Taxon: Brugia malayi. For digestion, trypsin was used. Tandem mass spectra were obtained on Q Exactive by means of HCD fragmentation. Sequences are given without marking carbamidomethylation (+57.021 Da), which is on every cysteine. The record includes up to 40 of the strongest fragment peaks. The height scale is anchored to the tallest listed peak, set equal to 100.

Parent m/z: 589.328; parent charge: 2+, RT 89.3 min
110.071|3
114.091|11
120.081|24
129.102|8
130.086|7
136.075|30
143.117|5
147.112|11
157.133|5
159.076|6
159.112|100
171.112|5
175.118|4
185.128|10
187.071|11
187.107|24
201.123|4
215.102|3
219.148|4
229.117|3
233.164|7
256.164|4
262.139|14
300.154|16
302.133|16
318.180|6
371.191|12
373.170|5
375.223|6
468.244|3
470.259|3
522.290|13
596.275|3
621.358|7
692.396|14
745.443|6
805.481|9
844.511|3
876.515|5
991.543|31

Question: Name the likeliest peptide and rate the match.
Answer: SVDALAVFIDK
Estimated confidence: almost certain
Other candidates: none in contention

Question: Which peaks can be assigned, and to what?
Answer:
ion	m/z
immonium F	120.081
y1-H2O	129.102
y1-NH3	130.086
internal AV-CO	143.117
y1	147.112
internal AL-CO	157.133
internal DA-CO	159.076
a2	159.112
internal AV	171.112
internal AL	185.128
internal DA	187.071
b2	187.107
internal ID-CO	201.123
internal VD	215.102
internal ID	229.117
internal ALA	256.164
y2	262.139
internal DAL	300.154
b3	302.133
internal AVF	318.180
internal DALA	371.191
b4	373.170
y3	375.223
b5-H2O	468.244
y4	522.290
y5	621.358
y6	692.396
y7	805.481
y8	876.515
y9	991.543

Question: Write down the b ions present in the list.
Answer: b2, b3 and b4.

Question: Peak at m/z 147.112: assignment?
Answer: You are looking at y1 at m/z 147.112, which corresponds to the last residue (K), charge 1+.